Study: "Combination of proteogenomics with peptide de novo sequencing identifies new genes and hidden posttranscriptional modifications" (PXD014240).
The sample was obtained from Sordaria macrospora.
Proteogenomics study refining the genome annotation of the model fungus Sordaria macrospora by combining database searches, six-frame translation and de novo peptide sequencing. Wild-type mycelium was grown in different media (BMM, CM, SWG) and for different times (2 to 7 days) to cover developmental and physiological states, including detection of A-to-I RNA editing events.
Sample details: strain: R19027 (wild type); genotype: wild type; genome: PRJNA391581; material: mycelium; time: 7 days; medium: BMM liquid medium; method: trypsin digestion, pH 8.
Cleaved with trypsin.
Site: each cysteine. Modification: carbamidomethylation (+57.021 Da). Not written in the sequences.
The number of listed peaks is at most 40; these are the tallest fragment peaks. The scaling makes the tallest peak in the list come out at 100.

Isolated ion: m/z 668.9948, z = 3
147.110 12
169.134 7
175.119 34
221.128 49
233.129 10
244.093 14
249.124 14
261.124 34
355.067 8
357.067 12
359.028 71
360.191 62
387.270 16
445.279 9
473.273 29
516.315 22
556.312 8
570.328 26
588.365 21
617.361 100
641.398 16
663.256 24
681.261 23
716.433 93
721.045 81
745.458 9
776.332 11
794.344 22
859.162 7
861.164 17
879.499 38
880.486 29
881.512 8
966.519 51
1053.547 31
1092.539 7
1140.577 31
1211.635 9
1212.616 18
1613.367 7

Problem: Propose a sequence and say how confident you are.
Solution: TFGCGSAIASSSYVTELVR
Chance of being right: 99%

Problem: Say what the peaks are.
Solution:
y1 +R 175.119
y3 +LV 387.270
y4 +E 516.315
y5 +T 617.361
y6 +V 716.433
y7 +Y 879.499
y8 +S 966.519
y9 +S 1053.547
y10 +S 1140.577
y11 +A 1211.635
b2 +TF 249.124
b7 681.261
b8 +I 794.344
b7-H2O 663.256
b8-H2O 776.332
a2 221.128

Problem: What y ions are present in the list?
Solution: y1, y3, y4, y5, y6, y7, y8, y9, y10 and y11.

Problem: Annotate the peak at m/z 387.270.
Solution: At m/z 387.270: y3, corresponding to the last 3 residues (LVR), charge 1+.

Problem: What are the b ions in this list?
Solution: b2, b7 and b8.